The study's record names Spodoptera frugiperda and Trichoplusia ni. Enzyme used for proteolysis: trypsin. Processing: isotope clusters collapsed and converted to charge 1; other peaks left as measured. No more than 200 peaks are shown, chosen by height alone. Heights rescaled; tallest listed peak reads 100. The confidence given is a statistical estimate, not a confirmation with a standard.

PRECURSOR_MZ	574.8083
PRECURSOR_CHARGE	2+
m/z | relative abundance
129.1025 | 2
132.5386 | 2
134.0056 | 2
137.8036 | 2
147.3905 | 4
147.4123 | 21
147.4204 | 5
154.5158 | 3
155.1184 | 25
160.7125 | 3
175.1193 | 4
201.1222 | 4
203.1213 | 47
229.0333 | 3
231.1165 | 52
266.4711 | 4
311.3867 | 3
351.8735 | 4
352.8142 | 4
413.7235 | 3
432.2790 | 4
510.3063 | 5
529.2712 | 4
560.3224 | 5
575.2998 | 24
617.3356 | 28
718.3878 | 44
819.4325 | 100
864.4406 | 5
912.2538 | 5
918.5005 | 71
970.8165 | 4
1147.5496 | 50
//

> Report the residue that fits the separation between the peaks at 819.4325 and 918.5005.
The gap equals 99.0680 and corresponds to valine (V), which has a residue mass of 99.0684.

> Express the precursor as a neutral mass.
1147.602 Da = 2 × (m/z − 1.00728).

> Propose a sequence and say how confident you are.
{"VMVTTGGTNLR": 0.99}

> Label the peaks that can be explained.
y1+ 175.1193; y6+ 617.3356; y7+ 718.3878; y8+ 819.4325; y9+ 918.5005; b2+ 231.1165; a2+ 203.1213; int VT 201.1222

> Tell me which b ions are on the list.
b2.

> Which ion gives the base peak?
You are looking at y8+ at m/z 819.4325, which corresponds to the last 8 residues (TTGGTNLR), charge 1+.